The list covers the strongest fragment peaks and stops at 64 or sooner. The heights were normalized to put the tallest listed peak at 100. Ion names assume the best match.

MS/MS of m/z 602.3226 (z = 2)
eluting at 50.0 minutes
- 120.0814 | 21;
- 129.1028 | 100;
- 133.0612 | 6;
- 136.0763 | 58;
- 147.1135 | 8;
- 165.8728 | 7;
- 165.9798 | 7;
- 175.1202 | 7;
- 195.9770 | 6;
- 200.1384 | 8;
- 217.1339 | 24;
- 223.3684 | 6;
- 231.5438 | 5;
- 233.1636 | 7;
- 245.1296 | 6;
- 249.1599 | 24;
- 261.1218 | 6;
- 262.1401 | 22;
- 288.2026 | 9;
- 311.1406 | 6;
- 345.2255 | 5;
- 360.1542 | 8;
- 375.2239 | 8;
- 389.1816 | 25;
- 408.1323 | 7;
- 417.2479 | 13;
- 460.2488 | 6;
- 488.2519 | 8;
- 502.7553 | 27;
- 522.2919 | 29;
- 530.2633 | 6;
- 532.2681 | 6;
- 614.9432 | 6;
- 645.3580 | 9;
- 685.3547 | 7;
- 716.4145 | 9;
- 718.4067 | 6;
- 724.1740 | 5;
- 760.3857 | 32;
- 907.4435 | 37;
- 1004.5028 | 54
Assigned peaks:
y1 +R: 175.1202
y2 +I: 288.2026
y3 +E: 417.2479
y4 +D: 532.2681
y5 +I: 645.3580
y6 +D: 760.3857
y7 +F: 907.4435
y8 +P: 1004.5028
y8²⁺: 502.7553
b2 +AK: 200.1384
PFD internal: 360.1542
KPFD internal: 488.2519
F immonium: 120.0814
Proposed sequence: AKPFDIDEIR - 99%
PTMs: none
Elemental formula: C54H86N14O17
Calculated monoisotopic mass: 1202.6295 Da
Error: +0.9 ppm
Matched intensity: 36%
Bond coverage: 8 of 9
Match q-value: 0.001
Neutral mass: 1202.631 Da
Cleavage: one end was not made by the enzyme
Order not fixed by the main ion series: A1-K2

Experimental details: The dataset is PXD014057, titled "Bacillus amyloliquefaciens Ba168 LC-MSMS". The sample was taken from Bacillus amyloliquefaciens. Sample conditions: strain: Ba168 (CGMCC 6462); material: culture supernatant proteins; medium: inorganic nitrogen medium (glucose, ammonium sulfate); time: 72 h; extract: ammonium sulfate precipitate, tryptic digest. Protease used: trypsin. Spectra were acquired on Q Exactive.